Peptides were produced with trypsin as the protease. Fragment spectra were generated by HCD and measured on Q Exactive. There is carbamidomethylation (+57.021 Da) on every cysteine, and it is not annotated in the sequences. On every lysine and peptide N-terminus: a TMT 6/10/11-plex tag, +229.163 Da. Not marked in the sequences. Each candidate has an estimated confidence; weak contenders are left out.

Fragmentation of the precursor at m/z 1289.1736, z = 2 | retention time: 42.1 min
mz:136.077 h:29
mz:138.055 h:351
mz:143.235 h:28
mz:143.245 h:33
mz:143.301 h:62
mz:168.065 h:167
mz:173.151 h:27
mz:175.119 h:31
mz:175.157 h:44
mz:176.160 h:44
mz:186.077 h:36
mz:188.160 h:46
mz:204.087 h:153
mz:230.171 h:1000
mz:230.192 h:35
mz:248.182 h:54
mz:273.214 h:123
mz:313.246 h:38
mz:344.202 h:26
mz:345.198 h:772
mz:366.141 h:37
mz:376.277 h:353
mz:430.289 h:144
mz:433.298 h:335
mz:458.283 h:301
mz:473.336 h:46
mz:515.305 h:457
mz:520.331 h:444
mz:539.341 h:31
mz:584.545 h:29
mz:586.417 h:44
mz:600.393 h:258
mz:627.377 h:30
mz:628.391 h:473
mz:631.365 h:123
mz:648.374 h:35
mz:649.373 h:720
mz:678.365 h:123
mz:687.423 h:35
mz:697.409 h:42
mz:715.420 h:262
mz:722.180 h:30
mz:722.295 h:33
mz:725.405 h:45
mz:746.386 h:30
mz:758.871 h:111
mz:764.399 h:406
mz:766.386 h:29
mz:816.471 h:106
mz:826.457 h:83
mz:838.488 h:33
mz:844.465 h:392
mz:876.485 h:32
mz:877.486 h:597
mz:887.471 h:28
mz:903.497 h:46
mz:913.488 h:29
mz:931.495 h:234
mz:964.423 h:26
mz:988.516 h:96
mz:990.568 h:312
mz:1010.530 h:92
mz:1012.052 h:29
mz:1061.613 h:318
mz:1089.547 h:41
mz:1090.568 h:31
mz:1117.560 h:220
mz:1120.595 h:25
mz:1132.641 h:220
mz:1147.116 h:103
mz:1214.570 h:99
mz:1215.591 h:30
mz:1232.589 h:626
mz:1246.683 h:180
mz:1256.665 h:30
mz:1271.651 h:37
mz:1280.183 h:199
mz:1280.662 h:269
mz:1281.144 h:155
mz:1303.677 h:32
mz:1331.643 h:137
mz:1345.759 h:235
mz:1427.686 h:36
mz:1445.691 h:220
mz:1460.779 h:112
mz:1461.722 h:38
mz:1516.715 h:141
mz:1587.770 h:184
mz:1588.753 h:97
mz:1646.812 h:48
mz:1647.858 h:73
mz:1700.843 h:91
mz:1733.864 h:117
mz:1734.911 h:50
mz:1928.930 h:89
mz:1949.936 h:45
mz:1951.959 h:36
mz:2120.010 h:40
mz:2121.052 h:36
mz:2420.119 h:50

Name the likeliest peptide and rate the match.
#1 DLGLSESGEDVNAAILDESGK (near certain)

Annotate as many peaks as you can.
tag ion (230.171) | b1 (345.198) | y1 (376.277) | a2 (430.289) | y2 (433.298) | b2 (458.283) | b3 (515.305) | y3 (520.331) | a4 (600.393) | b4 (628.391) | y4-H2O (631.365) | y4 (649.373) | a5 (687.423) | b5-H2O (697.409) | b5 (715.420) | y5-H2O (746.386) | y5 (764.399) | a6 (816.471) | b6-H2O (826.457) | b6 (844.465) | y6 (877.486) | a7 (903.497) | b7-H2O (913.488) | b7 (931.495) | b8 (988.516) | y7 (990.568) | y8 (1061.613) | b9 (1117.560) | y9 (1132.641) | b10-H2O (1214.570) | b10 (1232.589) | y10 (1246.683) | precursor-NH3++ (1280.662) | b11 (1331.643) | y11 (1345.759) | b12-H2O (1427.686) | b12 (1445.691) | y12 (1460.779) | b14 (1587.770) | b15 (1700.843) | y15 (1733.864) | y17 (1949.936)

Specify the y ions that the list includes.
y1, y2, y3, y4, y5, y6, y7, y8, y9, y10, y11, y12, y15 and y17.

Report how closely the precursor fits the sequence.
The m/z calculates to 1289.1684, so the error is +4.0 ppm.

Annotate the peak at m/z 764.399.
Peak m/z 764.399 -> y5: the last 5 residues (DESGK), charge 1+.